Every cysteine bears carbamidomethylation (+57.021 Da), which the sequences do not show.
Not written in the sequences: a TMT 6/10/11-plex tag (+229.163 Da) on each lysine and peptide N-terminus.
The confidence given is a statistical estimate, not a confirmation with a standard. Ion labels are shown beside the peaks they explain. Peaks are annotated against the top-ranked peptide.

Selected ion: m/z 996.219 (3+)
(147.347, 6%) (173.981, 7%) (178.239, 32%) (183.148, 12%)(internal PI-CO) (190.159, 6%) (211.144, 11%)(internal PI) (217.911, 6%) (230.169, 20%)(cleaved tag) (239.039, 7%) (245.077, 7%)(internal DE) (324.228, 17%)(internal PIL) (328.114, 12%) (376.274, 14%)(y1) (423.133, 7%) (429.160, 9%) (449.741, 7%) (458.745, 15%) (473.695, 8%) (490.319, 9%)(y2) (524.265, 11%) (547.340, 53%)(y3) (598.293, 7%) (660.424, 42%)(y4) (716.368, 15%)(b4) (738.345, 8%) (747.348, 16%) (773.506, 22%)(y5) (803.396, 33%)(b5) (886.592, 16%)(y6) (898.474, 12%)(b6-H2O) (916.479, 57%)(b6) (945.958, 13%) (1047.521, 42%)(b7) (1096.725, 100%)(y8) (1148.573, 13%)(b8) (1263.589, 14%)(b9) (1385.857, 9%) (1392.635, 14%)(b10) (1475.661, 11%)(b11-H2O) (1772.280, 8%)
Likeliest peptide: EELDSLMTDETIANVPILILGNK
Match probability: 99%
Could also be: n/a
Theoretical neutral mass: 2985.6350 Da
Matched intensity: 73%
Protein: small monomeric GTPase (SAR1B, A0ABI7ZJK9)
Location: 113-135
Precursor neutral mass: 2985.635 Da

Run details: The sample originates from Felis catus. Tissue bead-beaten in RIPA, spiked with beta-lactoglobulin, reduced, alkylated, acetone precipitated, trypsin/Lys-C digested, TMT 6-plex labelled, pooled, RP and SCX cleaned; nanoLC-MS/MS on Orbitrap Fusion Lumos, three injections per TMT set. Proteins were subjected to digestion with trypsin. Data acquired on Orbitrap Fusion Lumos.